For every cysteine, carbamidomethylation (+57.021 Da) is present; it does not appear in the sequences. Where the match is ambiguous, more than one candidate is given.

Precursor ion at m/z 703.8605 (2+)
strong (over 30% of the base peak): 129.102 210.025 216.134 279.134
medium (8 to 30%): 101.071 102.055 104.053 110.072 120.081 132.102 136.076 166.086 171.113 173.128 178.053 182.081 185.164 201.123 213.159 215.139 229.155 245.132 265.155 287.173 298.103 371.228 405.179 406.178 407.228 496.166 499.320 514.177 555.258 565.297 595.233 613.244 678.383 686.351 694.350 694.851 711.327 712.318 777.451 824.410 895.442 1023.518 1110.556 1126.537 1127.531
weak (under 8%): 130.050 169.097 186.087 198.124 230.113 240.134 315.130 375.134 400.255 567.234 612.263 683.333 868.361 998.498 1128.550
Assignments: 182.08 (y1 +Y), 279.13 (y2 +P), 407.23 (y3 +K), 565.30 (y5 +AS), 678.38 (y6 +I), 777.45 (y7 +V), 186.09 (b2 +QG), 315.13 (b3 +E), 298.10 (b3-NH3), 514.18 (b5-NH3), 612.26 (b6-H2O), 613.24 (b6-NH3), 711.33 (b7-H2O), 712.32 (b7-NH3), 824.41 (b8-H2O), 101.07 (a1), 694.85 (prec-H2O^2), 287.17 (ASK internal), 371.23 (VIAS internal), 400.26 (IASK internal), 102.06 (imm(E)), 136.08 (imm(Y))
Hits:
* QGEDTVVIASKPY [very high, 99%]
Precursor mass error: -1.7 ppm | Bond coverage: 8 of 12 | Protein: Kinesin-1 heavy chain (KIF5B, P33176) | Location: 34-46 | Taxon: Homo sapiens | Neutral mass: 1405.706 Da

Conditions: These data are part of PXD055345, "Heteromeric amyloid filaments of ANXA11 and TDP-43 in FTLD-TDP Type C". Sample source (organism): Homo sapiens. Recorded for this sample: material: prefrontal cortex, sarkosyl-insoluble filament extract; clinical group: FTLD-TDP type C; extract: sarkosyl-insoluble, chymotrypsin digest; fraction: 2. Digestion protease: chymotrypsin. Acquired on Q Exactive Plus with HCD.